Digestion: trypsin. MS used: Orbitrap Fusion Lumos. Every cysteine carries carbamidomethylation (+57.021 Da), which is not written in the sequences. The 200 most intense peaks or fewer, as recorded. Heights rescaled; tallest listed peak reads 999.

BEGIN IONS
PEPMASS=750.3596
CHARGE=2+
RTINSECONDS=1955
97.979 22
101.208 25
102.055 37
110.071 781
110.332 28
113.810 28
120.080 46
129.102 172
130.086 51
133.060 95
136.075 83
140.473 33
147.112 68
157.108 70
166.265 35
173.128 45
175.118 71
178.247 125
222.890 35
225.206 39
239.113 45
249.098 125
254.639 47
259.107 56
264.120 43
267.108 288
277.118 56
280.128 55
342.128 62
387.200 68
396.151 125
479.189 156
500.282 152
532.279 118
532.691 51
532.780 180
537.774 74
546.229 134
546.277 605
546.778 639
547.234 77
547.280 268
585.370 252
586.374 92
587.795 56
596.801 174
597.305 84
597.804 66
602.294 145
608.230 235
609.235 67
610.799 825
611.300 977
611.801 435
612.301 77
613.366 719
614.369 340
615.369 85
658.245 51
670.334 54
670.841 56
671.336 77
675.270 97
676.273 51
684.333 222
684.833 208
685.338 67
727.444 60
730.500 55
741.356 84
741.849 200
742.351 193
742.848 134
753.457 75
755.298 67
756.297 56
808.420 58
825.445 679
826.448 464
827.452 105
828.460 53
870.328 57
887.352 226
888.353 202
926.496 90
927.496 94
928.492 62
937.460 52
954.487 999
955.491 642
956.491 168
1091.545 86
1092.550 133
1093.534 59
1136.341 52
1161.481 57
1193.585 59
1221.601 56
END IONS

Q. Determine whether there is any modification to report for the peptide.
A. No, there is none to report.

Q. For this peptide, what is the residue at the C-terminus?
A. Residue: asparagine (N).

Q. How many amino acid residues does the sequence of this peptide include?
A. 12 residues long.

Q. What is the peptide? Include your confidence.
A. {"RTEIIPDEHEFN": "almost certain, 99%"}

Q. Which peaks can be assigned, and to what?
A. immonium E at 102.06, immonium H at 110.07, immonium F at 120.08, y1 at 133.06, EH-CO internal at 239.11, EH-H2O internal at 249.10, EF-H2O internal at 259.11, EH internal at 267.11, EF internal at 277.12, y2 at 280.13, PDE internal at 342.13, b3 at 387.20, EHE internal at 396.15, PDEH internal at 479.19, b4 at 500.28, y4 at 546.23, b9²⁺ at 546.28, b9²⁺ 13C at 546.78, y4 13C at 547.23, b9²⁺ 13C2 at 547.28, a5 at 585.37, a5 13C at 586.37, PDEHE internal at 608.23, PDEHE internal 13C at 609.24, b10²⁺ at 610.80, b10²⁺ 13C at 611.30, b10²⁺ 13C2 at 611.80, b10²⁺ 13C3 at 612.30, b5 at 613.37, b5 13C at 614.37, b5 13C2 at 615.37, y5-NH3 at 658.25, y5 at 675.27, y5 13C at 676.27, b11²⁺ at 684.33, b11²⁺ 13C at 684.83, b11²⁺ 13C2 at 685.34, precursor-H2O²⁺ at 741.36, precursor-NH3²⁺ at 741.85, precursor-NH3²⁺ 13C at 742.35, precursor-NH3²⁺ 13C2 at 742.85, PDEHEF internal at 755.30, PDEHEF internal 13C at 756.30, b7-NH3 at 808.42, b7 at 825.45, b7 13C at 826.45, b7 13C2 at 827.45, b7 13C3 at 828.46, y7-NH3 at 870.33, y7 at 887.35, y7 13C at 888.35, a8 at 926.50, a8 13C at 927.50, a8 13C2 at 928.49, b8-NH3 at 937.46, b8 at 954.49, b8 13C at 955.49, b8 13C2 at 956.49, b9 at 1091.55

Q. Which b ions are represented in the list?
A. b3, b4, b5, b7, b8, b9, b10 and b11.

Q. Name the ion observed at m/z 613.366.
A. Identity of m/z 613.366: b5 - the first 5 residues (RTEII), charge 1+.